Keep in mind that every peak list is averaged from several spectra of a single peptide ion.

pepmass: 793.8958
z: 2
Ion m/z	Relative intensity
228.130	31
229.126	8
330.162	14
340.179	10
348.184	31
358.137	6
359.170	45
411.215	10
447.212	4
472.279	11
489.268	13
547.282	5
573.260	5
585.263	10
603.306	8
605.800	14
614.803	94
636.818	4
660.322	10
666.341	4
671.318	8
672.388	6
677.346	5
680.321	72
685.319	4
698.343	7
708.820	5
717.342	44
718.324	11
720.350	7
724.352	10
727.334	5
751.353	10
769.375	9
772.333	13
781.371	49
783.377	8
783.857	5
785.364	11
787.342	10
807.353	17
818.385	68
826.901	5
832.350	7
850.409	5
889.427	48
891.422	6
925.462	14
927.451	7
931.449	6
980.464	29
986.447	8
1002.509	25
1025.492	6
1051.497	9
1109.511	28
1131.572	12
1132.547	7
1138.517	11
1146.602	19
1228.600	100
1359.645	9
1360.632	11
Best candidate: NIMPELATGGGGGDIGK
How sure: 99%
Also possible: none found
Mods: none
Share of listed intensity explained: 62%
Bond coverage: 9 of 16
Order taken from the database: N1-I2, P4-E5, G13-K17
Assignments: 228.130 is b2, 340.179 is int(PEL), 358.137 is int(MPE), 359.170 is b3, 411.215 is int(PELA), 489.268 is y5, 585.263 is b5, 603.306 is y7, 605.800 is y14-H2O^2, 614.803 is y14^2, 660.322 is y8, 671.318 is y15-H2O^2, 680.321 is y15^2, 698.343 is b6, 717.342 is y9, 769.375 is b7, 785.364 is prec-NH3^2, 818.385 is y10, 889.427 is y11, 927.451 is b9, 1002.509 is y12, 1138.517 is b13-NH3, 1228.600 is y14, 1359.645 is y15, 1360.632 is y15+i

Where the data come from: organism=Zea mays. Ion dissociation was performed by CID.